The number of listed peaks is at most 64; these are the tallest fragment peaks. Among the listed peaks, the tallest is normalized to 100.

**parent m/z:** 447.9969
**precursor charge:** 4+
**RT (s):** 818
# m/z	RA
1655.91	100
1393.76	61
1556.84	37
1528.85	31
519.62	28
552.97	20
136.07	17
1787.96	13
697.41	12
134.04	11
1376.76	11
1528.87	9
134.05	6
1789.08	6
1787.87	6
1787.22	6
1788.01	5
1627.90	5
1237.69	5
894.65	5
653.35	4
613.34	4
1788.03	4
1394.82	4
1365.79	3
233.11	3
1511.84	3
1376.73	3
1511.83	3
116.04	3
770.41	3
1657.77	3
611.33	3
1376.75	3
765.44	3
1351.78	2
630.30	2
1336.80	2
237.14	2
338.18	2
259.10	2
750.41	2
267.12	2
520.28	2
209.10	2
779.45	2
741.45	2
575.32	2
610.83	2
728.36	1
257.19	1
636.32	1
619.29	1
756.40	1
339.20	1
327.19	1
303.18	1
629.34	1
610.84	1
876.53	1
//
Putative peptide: RPGRGEPRFIAVGYVD [90%]
Elemental formula: C80H125N25O22
Calculated mass: 1787.9431 Da
Precursor mass error: +8.6 ppm
Intensity explained: 72%
Bond coverage: 7 of 15
Source protein: HLA class I histocompatibility antigen, A alpha chain (HLA-A, P04439)
Order not fixed by the main ion series: R1-E6, R8-A11
Assignments:
mz,ion
116.04,y1-H2O
134.04,y1
136.07,imm. Y
233.11,y2
237.14,b2-NH3
327.19,b6++
519.62,b14+++
520.28,y9++
575.32,b10-NH3++
610.83,b11-NH3++
636.32,b6-NH3
653.35,b6
697.41,b13++
750.41,b7
770.41,b14-NH3++
1237.69,b11
1336.80,b12
1365.79,a13
1376.76,b13-NH3
1393.76,b13
1528.85,a14
1556.84,b14
1627.90,a15
1655.91,b15

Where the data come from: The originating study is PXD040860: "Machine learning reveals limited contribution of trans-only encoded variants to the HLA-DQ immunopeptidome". The sample material stems from Homo sapiens. Sample details: run type: fraction series; strain: IHW09061; material: HLA-homozygous B lymphoblastoid cells; medium: RPMI with 15% fetal bovine serum and sodium pyruvate; extract: HLA-DQ-bound peptides (SPVL3 antibody affinity eluate); fraction: RP-HPLC fraction 21. Data were acquired on peptides that had not been treated with a protease. MS instrument: TripleTOF 5600.